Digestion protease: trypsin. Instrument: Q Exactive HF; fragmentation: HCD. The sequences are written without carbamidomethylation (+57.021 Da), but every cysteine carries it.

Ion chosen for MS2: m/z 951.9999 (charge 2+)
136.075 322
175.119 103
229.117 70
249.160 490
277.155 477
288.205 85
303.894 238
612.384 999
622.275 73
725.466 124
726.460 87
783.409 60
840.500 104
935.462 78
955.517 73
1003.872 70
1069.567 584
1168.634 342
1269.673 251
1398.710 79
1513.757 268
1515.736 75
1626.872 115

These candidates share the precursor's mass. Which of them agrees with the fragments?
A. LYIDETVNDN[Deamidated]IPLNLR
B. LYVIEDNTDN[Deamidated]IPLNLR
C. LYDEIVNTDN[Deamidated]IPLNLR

LYIDETVNDN[Deamidated]IPLNLR, listed as A. Compare the matched b and y ions: 12 for A, 7 for B and 8 for C.

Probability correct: 0.90
Marked peaks: 136.08 = immonium Y | 175.12 = y1 | 229.12 = int. ID | 249.16 = a2 | 277.16 = b2 | 288.21 = y2 | 612.38 = y5 | 725.47 = y6 | 840.50 = y7 | 955.52 = y8 | 1069.57 = y9 | 1168.63 = y10 | 1269.67 = y11 | 1398.71 = y12 | 1513.76 = y13